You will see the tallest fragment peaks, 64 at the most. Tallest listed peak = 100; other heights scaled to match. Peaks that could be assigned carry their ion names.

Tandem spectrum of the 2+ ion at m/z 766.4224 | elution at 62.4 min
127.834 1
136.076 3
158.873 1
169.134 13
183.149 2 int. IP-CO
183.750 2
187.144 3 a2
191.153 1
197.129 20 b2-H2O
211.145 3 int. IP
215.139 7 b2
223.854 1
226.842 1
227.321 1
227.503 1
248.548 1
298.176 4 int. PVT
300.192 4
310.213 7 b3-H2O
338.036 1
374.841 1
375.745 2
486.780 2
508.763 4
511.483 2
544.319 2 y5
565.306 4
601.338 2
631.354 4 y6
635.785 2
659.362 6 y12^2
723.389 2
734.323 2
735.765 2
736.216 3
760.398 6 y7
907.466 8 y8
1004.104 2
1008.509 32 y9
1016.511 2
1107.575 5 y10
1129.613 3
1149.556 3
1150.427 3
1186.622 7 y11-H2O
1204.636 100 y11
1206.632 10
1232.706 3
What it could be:
1. ITIPVTFESRAQLG 99%
Mods: none
Mass error: -6.7 ppm
Explained intensity: 71%
Bond coverage: 8 of 13
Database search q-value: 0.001
Observed mass: 1530.830 Da

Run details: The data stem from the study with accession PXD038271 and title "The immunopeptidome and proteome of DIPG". Species: Homo sapiens. Recorded for this sample: strain: SU-DIPG35; material: cultured cells; health: diffuse intrinsic pontine glioma; medium: tumor stem medium; extract: HLA-A2 peptide pull-down (BB7.2); method: Q Exactive Plus, nanoLC-MS/MS DDA. No digest: the peptides were measured without adding a protease.